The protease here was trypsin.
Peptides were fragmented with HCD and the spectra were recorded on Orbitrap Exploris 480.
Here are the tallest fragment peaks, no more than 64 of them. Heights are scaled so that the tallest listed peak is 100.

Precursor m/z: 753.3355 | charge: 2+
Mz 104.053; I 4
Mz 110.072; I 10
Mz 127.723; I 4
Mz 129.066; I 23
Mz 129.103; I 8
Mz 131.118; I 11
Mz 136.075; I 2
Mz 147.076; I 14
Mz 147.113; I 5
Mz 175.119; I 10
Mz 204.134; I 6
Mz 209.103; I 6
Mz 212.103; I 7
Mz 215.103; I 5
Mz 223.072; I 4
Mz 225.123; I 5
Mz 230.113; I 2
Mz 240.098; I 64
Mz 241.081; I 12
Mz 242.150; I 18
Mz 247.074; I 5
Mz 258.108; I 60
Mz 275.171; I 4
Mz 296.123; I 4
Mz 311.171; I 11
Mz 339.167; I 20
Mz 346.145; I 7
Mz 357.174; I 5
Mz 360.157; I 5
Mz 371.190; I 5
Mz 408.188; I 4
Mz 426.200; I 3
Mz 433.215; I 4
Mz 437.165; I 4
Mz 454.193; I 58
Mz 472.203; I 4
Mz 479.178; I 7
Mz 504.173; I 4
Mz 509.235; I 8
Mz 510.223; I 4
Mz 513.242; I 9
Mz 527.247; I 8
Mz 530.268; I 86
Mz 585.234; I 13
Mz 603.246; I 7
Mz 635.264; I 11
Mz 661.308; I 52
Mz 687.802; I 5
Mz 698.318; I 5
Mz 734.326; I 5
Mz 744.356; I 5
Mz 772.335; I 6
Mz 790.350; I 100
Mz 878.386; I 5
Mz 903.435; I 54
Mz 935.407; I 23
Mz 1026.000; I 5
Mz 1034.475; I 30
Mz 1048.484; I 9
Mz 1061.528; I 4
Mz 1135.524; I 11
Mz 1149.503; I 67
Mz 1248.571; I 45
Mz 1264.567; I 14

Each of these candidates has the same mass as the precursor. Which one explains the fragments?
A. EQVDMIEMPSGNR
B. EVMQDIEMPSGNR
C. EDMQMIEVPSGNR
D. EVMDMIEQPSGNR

Candidate A. Matched b and y ions stand at 13 for A, 8 for B, 4 for C and 4 for D.

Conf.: 90%
Interpreted peaks: imm. M = 104.053, y1 = 175.119, int(VD) = 215.103, a2 = 230.113, b2-H2O = 240.098, b2-NH3 = 241.081, int(DM) = 247.074, b2 = 258.108, b3-H2O = 339.167, int(VDM) = 346.145, b3 = 357.174, int(DMI) = 360.157, y4 = 433.215, b4-H2O = 454.193, b4 = 472.203, y5-NH3 = 513.242, y5 = 530.268, b5-H2O = 585.234, b5 = 603.246, y6 = 661.308, b6-H2O = 698.318, y7-H2O = 772.335, y7 = 790.350, y8 = 903.435, y9 = 1034.475, y10 = 1149.503, y11 = 1248.571